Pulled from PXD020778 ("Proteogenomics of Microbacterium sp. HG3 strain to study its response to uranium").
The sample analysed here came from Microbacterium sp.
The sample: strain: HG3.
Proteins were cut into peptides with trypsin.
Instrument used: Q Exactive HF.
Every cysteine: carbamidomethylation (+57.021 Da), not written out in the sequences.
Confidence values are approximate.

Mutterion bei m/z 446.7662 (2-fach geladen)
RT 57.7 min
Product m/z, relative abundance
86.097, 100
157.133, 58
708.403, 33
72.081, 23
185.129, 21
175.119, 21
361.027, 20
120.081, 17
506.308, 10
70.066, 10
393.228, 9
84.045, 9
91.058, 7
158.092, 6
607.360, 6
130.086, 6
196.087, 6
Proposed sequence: ALTTLFAR
Confidence: secure
Elemental formula: C41H69N11O11; Calculated mass: 891.5178 Da; Intensity explained: 78%; Measured neutral mass: 891.518 Da
Assignments:
m/z 86.097: imm L/I
m/z 157.133: a2
m/z 708.403: y6
m/z 185.129: b2
m/z 175.119: y1
m/z 120.081: imm F
m/z 506.308: y4
m/z 393.228: y3
m/z 158.092: y1-NH3
m/z 607.360: y5